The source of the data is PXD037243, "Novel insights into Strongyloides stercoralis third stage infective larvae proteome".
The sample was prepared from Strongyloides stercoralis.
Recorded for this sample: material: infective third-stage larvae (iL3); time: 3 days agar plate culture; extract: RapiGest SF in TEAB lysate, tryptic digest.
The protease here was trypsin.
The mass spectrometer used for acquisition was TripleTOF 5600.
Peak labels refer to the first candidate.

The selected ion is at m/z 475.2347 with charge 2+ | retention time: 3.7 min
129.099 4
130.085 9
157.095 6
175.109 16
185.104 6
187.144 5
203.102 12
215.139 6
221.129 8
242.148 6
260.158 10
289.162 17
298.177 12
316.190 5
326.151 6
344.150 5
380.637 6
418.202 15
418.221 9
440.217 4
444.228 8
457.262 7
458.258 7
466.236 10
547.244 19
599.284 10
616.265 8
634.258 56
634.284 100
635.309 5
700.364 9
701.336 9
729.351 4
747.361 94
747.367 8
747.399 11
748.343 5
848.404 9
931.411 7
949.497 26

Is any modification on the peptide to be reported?
No modification to report.

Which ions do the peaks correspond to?
289.162 [y3 +GGR], 418.202 [y4 +E], 547.244 [y5 +E], 634.284 [y6 +S], 747.361 [y7 +I], 848.404 [y8 +T], 203.102 [b2 +TT], 316.190 [b3 +I], 616.265 [y6-H2O], 729.351 [y7-H2O], 298.177 [b3-H2O], 175.109 [a2], 187.144 [internal-TI-CO], 215.139 [internal-TI]

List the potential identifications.
TTISEEGGR
Certainty: 99%
Could also be: -

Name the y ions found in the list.
y3, y4, y5, y6, y7 and y8.

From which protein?
Phosphate carrier protein, mitochondrial (A0AAF5DJX2), residues 92 to 100 (other genes whose proteins hold it: 2).